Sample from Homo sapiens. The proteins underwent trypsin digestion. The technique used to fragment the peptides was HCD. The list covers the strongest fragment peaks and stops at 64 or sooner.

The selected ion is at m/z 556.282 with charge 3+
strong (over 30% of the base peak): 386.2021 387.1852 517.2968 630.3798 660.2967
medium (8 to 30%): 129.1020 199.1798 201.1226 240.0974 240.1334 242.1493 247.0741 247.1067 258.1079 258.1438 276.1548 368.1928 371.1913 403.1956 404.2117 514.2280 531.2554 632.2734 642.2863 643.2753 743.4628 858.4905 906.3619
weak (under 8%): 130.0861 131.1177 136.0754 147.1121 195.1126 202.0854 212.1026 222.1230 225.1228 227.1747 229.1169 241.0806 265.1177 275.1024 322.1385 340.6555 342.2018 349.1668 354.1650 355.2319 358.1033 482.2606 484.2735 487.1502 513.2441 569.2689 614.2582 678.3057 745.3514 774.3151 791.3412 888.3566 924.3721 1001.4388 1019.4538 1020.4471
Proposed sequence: EYKQEMDLLLQEK
Estimated confidence: secure, 99%
Calculated mass: 1665.8284 Da
From protein: Zinc finger C4H2 domain-containing protein (ZC4H2, Q9NQZ6)
Location: 47-59
Protein's organism: Homo sapiens
Order not shown by the fragments: E1-E5
Fragment matches: 129.1020: y1-H2O | 130.0861: y1-NH3 | 136.0754: immonium Y | 147.1121: y1 | 199.1798: internal LL-CO | 201.1226: internal DL-CO | 227.1747: internal LL | 229.1169: internal DL | 240.0974: internal QE-H2O | 242.1493: internal LQ | 247.0741: internal MD | 258.1079: internal QE | 258.1438: y2-H2O | 265.1177: a2 | 275.1024: b2-H2O | 276.1548: y2 | 342.2018: internal DLL | 355.2319: internal LLQ | 371.1913: internal LQE | 386.2021: y3-H2O | 387.1852: y3-NH3 | 403.1956: b3-H2O | 404.2117: y3 | 484.2735: internal LLQE | 517.2968: y4 | 531.2554: b4-H2O | 630.3798: y5 | 660.2967: b5-H2O | 678.3057: b5 | 743.4628: y6 | 791.3412: b6-H2O | 858.4905: y7 | 906.3619: b7-H2O | 924.3721: b7 | 1019.4538: b8-H2O